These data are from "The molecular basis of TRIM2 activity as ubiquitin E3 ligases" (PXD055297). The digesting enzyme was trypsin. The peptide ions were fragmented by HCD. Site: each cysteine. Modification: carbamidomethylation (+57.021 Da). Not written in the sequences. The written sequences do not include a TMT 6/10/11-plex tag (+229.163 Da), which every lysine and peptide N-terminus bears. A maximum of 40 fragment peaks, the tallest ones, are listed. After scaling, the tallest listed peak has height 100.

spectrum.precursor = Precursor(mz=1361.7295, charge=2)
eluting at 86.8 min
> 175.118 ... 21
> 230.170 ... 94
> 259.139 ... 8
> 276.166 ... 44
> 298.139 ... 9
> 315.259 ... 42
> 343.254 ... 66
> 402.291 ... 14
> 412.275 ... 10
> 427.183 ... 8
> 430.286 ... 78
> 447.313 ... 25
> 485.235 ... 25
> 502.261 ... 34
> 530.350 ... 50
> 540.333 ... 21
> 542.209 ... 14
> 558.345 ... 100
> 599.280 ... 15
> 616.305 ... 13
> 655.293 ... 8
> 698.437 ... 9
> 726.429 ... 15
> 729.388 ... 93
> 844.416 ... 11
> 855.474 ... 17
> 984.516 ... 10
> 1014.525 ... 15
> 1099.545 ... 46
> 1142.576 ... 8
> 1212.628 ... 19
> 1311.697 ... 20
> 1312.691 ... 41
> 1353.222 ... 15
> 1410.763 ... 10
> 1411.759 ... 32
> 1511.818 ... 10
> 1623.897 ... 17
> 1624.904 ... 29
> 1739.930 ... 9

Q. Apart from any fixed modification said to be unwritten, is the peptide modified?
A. Nope.

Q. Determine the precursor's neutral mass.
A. Neutral mass: 2721.444 Da; formula: (m/z − 1.00728) × 2.

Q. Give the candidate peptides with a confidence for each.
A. {"LSQPAEEDLVVGLQGLDLNPETR": "almost certain"}

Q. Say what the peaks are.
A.
- 558.345: b3
- 230.170: intact tag
- 729.388: y6
- 430.286: b2
- 343.254: b1
- 530.350: a3
- 1099.545: b8
- 276.166: y2
- 315.259: a1
- 1312.691: y12
- 502.261: y4
- 1411.759: y13
- 1624.904: y15 13C
- 485.235: y4-17
- 540.333: b3-18
- 175.118: y1
- 1311.697: b10
- 1212.628: b9
- 1623.897: y15
- 855.474: b6
- 726.429: b5
- 1014.525: y9
- 1353.222: prec-17^2
- 599.280: y5-17
- 402.291: a2
- 542.209: PAEED internal
- 616.305: y5
- 844.416: y7
- 984.516: b7
- 412.275: b2-18
- 1410.763: b11
- 698.437: a5
- 298.139: PAE internal
- 259.139: y2-17
- 427.183: PAEE internal
- 1142.576: y10
- 655.293: PAEEDL internal